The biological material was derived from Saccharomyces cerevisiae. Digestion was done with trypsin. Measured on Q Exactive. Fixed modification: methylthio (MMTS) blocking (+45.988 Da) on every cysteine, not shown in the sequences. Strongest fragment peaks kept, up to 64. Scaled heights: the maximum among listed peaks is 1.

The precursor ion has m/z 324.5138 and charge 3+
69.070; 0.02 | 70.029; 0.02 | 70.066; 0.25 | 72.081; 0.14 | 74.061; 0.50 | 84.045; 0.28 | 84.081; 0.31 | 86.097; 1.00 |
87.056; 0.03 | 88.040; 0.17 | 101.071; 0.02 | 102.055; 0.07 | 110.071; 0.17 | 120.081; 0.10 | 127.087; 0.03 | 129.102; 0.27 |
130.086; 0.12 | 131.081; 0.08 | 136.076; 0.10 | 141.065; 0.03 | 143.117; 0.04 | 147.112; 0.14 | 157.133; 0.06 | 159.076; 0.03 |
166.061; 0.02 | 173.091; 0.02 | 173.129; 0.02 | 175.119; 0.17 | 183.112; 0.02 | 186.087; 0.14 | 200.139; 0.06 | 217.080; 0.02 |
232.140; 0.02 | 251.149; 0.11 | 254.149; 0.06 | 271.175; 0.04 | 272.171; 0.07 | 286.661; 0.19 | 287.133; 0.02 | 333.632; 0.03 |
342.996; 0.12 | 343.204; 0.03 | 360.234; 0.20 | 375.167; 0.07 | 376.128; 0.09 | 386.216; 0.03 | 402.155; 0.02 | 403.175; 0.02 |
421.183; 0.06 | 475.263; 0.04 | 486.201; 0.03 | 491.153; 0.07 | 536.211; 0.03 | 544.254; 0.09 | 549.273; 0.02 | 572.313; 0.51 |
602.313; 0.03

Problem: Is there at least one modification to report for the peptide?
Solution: Nope.

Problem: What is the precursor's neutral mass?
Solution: In daltons, 970.520, from (m/z − 1.00728) × 3.

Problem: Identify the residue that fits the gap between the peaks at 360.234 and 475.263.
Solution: The gap equals 115.029 and corresponds to aspartate (D), which has a residue mass of 115.027.

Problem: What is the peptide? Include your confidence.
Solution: TGGAIPDKGR
Probability correct: 99%

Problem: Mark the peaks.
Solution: 70.066 is immonium P, 74.061 is a1, 84.081 is immonium K-NH3, 86.097 is immonium L/I, 88.040 is immonium D, 131.081 is a2, 141.065 is b2-H2O, 159.076 is b2, 175.119 is y1, 186.087 is internal GGA, 232.140 is y2, 286.661 is y5(2+), 287.133 is b4, 343.204 is y6(2+), 360.234 is y3, 475.263 is y4, 572.313 is y5

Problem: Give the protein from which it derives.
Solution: Zinc finger chaperone ZPR1 (ZPR1, P53303), residues 336 to 345.